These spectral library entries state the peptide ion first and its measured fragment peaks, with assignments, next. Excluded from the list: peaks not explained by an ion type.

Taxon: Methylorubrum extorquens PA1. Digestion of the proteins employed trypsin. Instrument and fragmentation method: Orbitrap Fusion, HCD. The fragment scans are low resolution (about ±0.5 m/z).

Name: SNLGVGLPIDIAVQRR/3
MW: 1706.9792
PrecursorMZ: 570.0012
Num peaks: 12
175.10 13 y(1)
202.08 33 b(2)
315.13 16 b(3)
355.16 21 b(4)-NH3
371.72 31 y(6)++
534.50 36 y(9)++
558.30 13 y(4)
564.27 17 parent-H2O+++
619.44 100 y(11)++
668.98 25 y(12)++
697.48 89 y(13)++
753.87 37 y(14)++
P(correct): 99%

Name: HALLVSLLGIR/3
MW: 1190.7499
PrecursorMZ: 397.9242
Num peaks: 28
158.08 8 y(1)-NH3
173.18 18 y(3)++
175.14 31 y(1)
181.12 5 a(2)
209.13 32 b(2)
271.16 6 y(2)-NH3
288.24 7 y(2)
302.29 8 b(6)-H2O++
304.17 22 b(3)-H2O
322.16 32 b(3)
328.20 10 y(3)-NH3
345.19 100 y(3)
435.26 52 b(4)
436.19 15 b(4) isotope
441.28 7 y(4)-NH3
458.34 84 y(4)
459.34 23 y(4) isotope
534.37 16 b(5)
535.36 5 b(5) isotope
571.38 17 y(5)
572.39 7 y(5) isotope
603.41 30 b(6)-H2O
604.39 13 b(6)-H2O isotope
621.41 16 b(6)
622.45 7 b(6) isotope
658.49 29 y(6)
659.50 12 y(6) isotope
734.55 3 b(7)
P(correct): 99%

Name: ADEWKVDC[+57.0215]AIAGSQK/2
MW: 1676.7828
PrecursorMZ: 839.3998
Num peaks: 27
129.23 44 y(1)-H2O
147.21 20 y(1)
187.07 17 b(2)
257.19 24 y(2)-H2O
316.07 47 b(3)
362.30 17 y(3)
419.29 24 y(4)
472.32 12 y(5)-H2O
473.33 13 y(5)-NH3
474.31 24 a(4)
490.26 62 y(5)
502.26 27 b(4)
588.81 39 y(11)++
630.28 32 b(5)
674.39 27 y(7)
682.02 63 y(12)++
711.44 23 b(6)-H2O
729.47 51 b(6)
830.72 40 parent-H2O++
834.55 16 y(8)
949.63 83 y(9)
950.58 26 y(9) isotope
1048.66 100 y(10)
1049.50 35 y(10) isotope
1075.48 29 b(9)
1176.79 35 y(11)
1188.58 19 b(10)
P(correct): 99%

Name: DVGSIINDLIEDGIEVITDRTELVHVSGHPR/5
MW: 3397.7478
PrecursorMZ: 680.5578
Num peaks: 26
187.14 51 a(2)
215.19 19 b(2)
272.16 13 b(3) or y(2)
341.13 10 b(4)-H2O
359.16 8 b(4)
395.30 35 y(7)++
454.38 9 b(5)-H2O
553.38 32 y(5)
606.19 8 y(16)+++
649.28 42 y(17)+++
652.41 20 y(6)
686.85 26 y(18)+++
744.52 62 y(20)+++
787.31 100 y(21)+++
802.60 30 y(14)++
814.53 14 b(8)
825.01 25 y(22)+++
859.32 33 y(15)++
901.15 10 y(24)+++
908.86 41 y(16)++
927.53 20 b(9)
938.97 9 y(25)+++
973.35 42 y(17)++
1058.08 18 y(19)++
1115.88 33 y(20)++
1180.47 22 y(21)++
P(correct): 99%